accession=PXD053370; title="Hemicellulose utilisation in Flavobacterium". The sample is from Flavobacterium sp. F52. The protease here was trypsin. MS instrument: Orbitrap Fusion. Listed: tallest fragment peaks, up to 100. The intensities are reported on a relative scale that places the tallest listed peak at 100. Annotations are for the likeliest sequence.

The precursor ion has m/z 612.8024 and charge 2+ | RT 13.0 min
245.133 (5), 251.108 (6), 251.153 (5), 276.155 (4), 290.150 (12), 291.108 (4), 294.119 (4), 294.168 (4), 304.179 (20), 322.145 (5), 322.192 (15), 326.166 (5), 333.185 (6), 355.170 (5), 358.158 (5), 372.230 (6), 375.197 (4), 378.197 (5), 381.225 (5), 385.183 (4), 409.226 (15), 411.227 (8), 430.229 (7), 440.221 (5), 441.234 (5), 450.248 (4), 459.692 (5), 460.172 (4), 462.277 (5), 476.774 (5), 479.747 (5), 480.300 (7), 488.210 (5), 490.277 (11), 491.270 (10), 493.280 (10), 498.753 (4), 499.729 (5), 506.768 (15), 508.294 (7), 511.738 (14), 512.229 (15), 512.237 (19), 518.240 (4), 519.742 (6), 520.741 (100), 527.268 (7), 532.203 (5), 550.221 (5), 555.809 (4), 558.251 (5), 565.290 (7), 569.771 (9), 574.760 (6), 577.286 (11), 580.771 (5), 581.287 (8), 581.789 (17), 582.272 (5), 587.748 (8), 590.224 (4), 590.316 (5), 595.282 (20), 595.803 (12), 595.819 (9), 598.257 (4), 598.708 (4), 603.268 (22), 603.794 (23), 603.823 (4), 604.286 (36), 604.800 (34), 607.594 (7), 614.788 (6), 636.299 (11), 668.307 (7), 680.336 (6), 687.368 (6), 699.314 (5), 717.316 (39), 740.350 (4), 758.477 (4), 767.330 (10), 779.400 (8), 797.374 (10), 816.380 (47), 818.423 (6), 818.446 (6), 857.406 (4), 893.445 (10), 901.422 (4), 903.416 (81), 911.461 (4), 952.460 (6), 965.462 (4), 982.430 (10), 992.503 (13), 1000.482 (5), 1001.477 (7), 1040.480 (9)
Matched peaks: 290.150 [y2]; 603.268 [y5]; 717.316 [y6]; 816.380 [y7]; 903.416 [y8]; 1040.480 [y9]; 520.741 [y9++]; 577.286 [y10++]; 322.192 [b3]; 409.226 [b4]; 508.294 [b5]; 488.210 [y4-H2O]; 699.314 [y6-H2O]; 511.738 [y9-H2O++]; 512.229 [y9-NH3++]; 304.179 [b3-H2O]; 490.277 [b5-H2O]; 381.225 [a4]; 603.794 [prec-H2O++]; 604.286 [prec-NH3++]; 251.153 [internal LH]
Potential peptides:
1. ALHSVNPTDDR (very high, 99%)
Mods: none; Calculated mass: 1223.5895 Da; Error: +0.6 ppm; Explained intensity: 47%; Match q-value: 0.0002; Order not fixed by the main ion series: P7-D9, D10-R11